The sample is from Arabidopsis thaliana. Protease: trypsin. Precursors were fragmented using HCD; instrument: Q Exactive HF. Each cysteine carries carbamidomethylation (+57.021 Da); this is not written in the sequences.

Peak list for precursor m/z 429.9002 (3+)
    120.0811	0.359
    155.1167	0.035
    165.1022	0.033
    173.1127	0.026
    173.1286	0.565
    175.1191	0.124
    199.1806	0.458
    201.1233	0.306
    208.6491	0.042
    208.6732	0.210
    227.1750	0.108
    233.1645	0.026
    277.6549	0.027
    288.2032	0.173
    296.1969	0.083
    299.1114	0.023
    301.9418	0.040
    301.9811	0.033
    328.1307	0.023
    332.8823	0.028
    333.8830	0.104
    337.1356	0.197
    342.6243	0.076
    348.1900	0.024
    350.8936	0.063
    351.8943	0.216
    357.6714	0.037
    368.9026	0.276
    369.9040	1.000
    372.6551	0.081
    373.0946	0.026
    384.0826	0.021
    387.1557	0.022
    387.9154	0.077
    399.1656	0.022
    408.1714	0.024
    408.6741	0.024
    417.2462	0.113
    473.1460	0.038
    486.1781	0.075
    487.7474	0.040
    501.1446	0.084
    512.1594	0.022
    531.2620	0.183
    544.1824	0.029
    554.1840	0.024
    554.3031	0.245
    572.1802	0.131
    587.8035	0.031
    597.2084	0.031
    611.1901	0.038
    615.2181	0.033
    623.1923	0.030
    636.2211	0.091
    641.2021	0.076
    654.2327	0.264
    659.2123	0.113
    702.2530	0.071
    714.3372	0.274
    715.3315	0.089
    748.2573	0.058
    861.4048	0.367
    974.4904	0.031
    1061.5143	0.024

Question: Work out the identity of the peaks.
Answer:
175.1191,y1 +R
288.2032,y2 +L
417.2462,y3 +E
554.3031,y4 +H
277.6549,y4^2+
714.3372,y5 +C
357.6714,y5^2+
861.4048,y6 +F
974.4904,y7 +L
487.7474,y7^2+
1061.5143,y8 +S
531.2620,y8^2+
587.8035,y9^2+ +L
227.1750,b2 +IL
296.1969,b3-H2O
199.1806,a2
348.1900,internal-SLF
120.0811,Imm-F

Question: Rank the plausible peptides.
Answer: ILSLFCHELR (very strong, 99%)